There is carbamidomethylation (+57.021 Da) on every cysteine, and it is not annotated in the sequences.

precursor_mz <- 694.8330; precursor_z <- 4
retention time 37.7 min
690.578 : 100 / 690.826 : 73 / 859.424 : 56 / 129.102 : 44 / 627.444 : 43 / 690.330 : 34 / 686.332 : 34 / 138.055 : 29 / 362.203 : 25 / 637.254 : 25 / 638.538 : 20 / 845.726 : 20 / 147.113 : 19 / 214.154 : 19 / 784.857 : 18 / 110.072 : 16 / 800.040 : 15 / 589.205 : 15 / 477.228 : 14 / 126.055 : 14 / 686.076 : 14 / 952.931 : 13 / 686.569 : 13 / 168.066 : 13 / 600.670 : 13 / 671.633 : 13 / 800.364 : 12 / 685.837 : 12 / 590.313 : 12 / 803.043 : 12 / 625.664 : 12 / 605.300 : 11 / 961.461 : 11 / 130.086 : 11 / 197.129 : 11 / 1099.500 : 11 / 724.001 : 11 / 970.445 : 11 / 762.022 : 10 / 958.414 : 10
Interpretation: QLESHRAPGPSTCQKEN(deam)QHLDSQK
Reliability: weak
Next best: QLESHRAPGPSTCQKENQ(deam)HLDSQK (very weak)
Observed mass: 2775.303 Da
Fragment assignments (top candidate): 110.072 [imm H], 129.102 [y1-H2O+], 130.086 [y1-NH3+], 147.113 [y1+], 214.154 [a2+], 362.203 [y3+], 477.228 [y4+], 590.313 [y5+], 605.300 [y10-H2O++], 690.330 [precursor-H2O++++], 690.578 [precursor-NH3++++], 690.826 [precursor-NH3++++ iso1], 800.364 [y13-NH3++], 845.726 [y22+++], 952.931 [b17-NH3++], 1099.500 [y9+]

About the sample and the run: The sample material stems from Homo sapiens. Experimental condition: material: ejaculated spermatozoa. The peptides come from proteins digested with trypsin. Fragmentation = HCD.